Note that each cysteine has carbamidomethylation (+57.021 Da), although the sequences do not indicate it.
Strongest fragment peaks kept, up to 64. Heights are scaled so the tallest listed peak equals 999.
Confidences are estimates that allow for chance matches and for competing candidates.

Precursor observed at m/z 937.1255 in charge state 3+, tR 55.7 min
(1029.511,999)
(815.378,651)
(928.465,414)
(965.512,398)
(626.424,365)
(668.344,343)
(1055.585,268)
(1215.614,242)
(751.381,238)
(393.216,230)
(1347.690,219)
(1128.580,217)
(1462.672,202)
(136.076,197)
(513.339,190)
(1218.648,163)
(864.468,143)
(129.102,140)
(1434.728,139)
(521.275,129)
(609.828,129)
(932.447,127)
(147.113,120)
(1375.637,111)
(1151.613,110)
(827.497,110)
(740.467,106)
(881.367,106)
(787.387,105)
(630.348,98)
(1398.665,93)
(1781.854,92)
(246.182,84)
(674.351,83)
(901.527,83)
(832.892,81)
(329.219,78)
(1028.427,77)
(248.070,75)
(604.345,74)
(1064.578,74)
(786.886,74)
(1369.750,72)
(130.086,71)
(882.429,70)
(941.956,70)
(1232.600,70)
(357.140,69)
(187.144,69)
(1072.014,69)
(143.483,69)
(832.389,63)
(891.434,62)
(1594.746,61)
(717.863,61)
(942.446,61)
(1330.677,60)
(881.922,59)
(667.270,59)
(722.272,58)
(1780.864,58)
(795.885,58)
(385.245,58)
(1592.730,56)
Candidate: KLSALINSGGNYESCSVTIM(ox)FQM(ox)VK 0.99
Modified residues: oxidation on M20 and oxidation on M23 | Theoretical neutral mass: 2808.3496 Da | Precursor mass error: +1.8 ppm | Explained intensity: 84% | Bond coverage: 19 of 24 | Source protein: Chromosome condensation protein dpy-27 (dpy-27, P48996) | Protein positions: 150-174 | Organism: Caenorhabditis elegans | Residues the ladder does not order: K1-S3, A4-L5, G9-N11
Matched peaks: [(1029.511, "y8"), (815.378, "y6"), (928.465, "y7"), (965.512, "y8-CH4SO"), (626.424, "b6"), (668.344, "y5"), (1055.585, "b11"), (1215.614, "y10"), (751.381, "y6-CH4SO"), (393.216, "y3"), (1347.690, "b13"), (1128.580, "y9"), (1462.672, "y12"), (136.076, "immonium Y"), (513.339, "b5"), (1218.648, "b12"), (864.468, "y7-CH4SO"), (129.102, "y1-H2O"), (1434.728, "b14"), (521.275, "y4"), (609.828, "b12(2+)"), (932.447, "b18-H2O(2+)"), (147.113, "y1"), (1375.637, "y11"), (1151.613, "y10-CH4SO"), (827.497, "b8"), (740.467, "b7"), (1781.854, "b17+i"), (246.182, "y2"), (674.351, "b13(2+)"), (832.892, "b16-H2O(2+)+i"), (329.219, "b3"), (248.070, "internal SC"), (604.345, "y5-CH4SO"), (1064.578, "y9-CH4SO"), (130.086, "y1-NH3"), (882.429, "b17-H2O(2+)+i"), (832.389, "b16-H2O(2+)"), (1594.746, "b15"), (717.863, "b14(2+)"), (881.922, "b17-H2O(2+)"), (1780.864, "b17"), (385.245, "internal LSAL")]

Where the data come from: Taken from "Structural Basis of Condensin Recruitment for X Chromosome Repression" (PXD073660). Source species: Caenorhabditis elegans. Conditions of this sample: treatment: BS3 cross-linking; dose: 0.5 mM BS3; extract: in-gel trypsin digest of cross-linked bands. Peptides were produced with trypsin as the protease. What were the spectra measured on? Orbitrap Ascend.